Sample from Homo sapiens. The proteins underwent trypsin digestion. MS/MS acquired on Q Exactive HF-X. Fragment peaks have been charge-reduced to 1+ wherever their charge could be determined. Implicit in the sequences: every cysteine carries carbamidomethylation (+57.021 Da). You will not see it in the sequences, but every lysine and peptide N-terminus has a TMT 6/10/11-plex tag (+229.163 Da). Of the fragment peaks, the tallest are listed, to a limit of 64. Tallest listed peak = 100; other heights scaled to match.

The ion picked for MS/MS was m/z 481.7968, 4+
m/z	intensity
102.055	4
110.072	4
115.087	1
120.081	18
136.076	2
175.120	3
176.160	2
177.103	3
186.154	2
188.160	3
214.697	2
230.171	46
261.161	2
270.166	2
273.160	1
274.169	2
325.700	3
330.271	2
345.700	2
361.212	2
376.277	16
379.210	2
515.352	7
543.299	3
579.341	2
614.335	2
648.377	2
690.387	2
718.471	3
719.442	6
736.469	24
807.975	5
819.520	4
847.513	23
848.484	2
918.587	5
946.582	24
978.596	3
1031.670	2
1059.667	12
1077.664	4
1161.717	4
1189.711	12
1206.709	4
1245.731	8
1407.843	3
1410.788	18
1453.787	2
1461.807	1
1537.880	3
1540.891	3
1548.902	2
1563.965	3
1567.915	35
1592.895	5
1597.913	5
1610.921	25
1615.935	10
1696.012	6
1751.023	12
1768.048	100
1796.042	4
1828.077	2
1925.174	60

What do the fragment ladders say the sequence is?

The 4+ precursor at m/z 481.7968 corresponds to a neutral mass of 1923.158 Da.

y series, C-terminal end first, starting from the mass of water plus a proton (19.018):
y1 376.277: +357.259 = K(+229.16)
y 736.469: +360.192 = an unresolved gap
y 978.596: +242.127 = possibly E + L/I
y 1077.664: +99.068 = V
y 1206.709: +129.045 = E
y 1563.965: +357.256 = K(+229.16)
Subtract the last y ion from the whole peptide (MH+): 360.20 = M with the terminal +229.16

b ladder, read from the N-terminal end, beginning with a proton (1.007):
b1 361.212: +360.205 = M with the terminal +229.16
b2 718.471: +357.259 = K(+229.16)
b3 847.513: +129.042 = E
b4 946.582: +99.069 = V
b5 1059.667: +113.085 = L/I
b 1245.731: +186.064 = possibly W, or A + D, or E + G
b 1548.902: +303.171 = possibly F + R
Gap from the last b ion to MH+ - H2O: 357.25 = K(+229.16)

Given the precursor mass, the b ion at 1059.667 and the y ion at 736.469 break bonds that are 129.04 apart: E
Given the precursor mass, the b ion at 1245.731 and the y ion at 736.469 break bonds that are 57.03 apart: G

Reading, N- to C-terminus: MKEVLEG[303.171 Da]K (unresolved stretches are given as masses). Any L could be I.

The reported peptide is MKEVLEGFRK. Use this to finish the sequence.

FR accounts for the 303.171 gap (calc. 303.170).
Whole peptide: calculated 1923.158 Da, measured 1923.158.

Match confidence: very high, 99%
What each peak is: y1 at 376.277 | y4 at 736.469 | y6 at 978.596 | y7 at 1077.664 | y8 at 1206.709 | y9 at 1563.965 | b1 at 361.212 | b2 at 718.471 | b3 at 847.513 | b4 at 946.582 | b5 at 1059.667 | b7 at 1245.731 | b9 at 1548.902 | y2-NH3 at 515.352 | y4-NH3 at 719.442 | y5-NH3 at 848.484 | a3 at 819.520 | a4 at 918.587 | a5 at 1031.670 | immonium E at 102.055 | immonium F at 120.081 | cleaved tag at 230.171